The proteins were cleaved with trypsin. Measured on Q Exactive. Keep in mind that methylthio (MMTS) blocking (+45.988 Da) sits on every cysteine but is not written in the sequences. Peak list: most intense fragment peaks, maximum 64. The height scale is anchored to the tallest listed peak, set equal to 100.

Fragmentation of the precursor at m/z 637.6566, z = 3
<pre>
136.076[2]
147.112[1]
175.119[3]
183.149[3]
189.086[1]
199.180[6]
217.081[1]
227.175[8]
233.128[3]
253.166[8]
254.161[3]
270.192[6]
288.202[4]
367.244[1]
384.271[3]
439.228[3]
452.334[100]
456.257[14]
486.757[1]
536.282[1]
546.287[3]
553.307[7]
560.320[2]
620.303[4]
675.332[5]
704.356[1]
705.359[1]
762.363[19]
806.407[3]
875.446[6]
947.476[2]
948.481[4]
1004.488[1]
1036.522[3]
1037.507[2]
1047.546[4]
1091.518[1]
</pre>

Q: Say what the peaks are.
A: y1+ +R at 175.119, y2+ +I at 288.202, y4+ +EE at 546.287, y5+ +E at 675.332, y6+ +S at 762.363, y7+ +I at 875.446, y8+ +E at 1004.488, y9+ +S at 1091.518, b5+ at 560.320, b9+ at 1036.522, y2-H2O+ at 270.192, immonium Y at 136.076

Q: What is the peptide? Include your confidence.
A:
1. KKGM(ox)VPYSEISEEEIR: secure, 99%

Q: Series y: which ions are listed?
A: y1, y2, y4, y5, y6, y7, y8 and y9.

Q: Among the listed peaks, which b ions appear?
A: b5 and b9.

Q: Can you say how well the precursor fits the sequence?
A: Since the calculated m/z is 637.6558, the error works out to +1.3 ppm.